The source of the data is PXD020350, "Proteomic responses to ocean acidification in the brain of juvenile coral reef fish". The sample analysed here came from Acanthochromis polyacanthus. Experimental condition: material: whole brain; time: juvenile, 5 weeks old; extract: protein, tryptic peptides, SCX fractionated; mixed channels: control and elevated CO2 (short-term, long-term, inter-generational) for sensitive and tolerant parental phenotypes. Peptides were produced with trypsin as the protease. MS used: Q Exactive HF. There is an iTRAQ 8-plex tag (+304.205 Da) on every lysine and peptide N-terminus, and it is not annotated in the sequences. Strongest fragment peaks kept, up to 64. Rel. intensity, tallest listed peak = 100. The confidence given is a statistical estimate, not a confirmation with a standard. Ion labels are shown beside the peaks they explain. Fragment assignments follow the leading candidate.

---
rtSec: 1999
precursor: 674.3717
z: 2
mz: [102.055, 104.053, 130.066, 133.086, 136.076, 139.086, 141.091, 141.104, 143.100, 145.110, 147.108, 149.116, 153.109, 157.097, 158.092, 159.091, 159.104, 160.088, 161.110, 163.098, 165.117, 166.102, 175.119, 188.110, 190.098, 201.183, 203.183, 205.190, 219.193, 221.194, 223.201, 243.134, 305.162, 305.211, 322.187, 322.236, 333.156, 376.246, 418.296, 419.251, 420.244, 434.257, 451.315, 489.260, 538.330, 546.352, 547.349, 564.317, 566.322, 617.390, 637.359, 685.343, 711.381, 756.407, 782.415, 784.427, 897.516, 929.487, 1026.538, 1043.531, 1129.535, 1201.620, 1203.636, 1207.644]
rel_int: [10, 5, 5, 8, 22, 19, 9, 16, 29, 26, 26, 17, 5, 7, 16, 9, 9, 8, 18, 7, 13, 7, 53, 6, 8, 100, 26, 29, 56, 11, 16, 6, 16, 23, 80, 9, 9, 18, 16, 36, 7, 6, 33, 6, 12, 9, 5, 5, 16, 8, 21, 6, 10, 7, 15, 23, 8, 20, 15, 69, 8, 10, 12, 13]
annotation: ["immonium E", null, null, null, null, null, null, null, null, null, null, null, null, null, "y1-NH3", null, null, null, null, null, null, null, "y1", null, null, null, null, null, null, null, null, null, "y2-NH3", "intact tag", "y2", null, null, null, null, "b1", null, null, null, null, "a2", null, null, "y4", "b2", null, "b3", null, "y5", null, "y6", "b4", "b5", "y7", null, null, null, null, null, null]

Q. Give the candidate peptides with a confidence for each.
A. NFAFLEFR, almost certain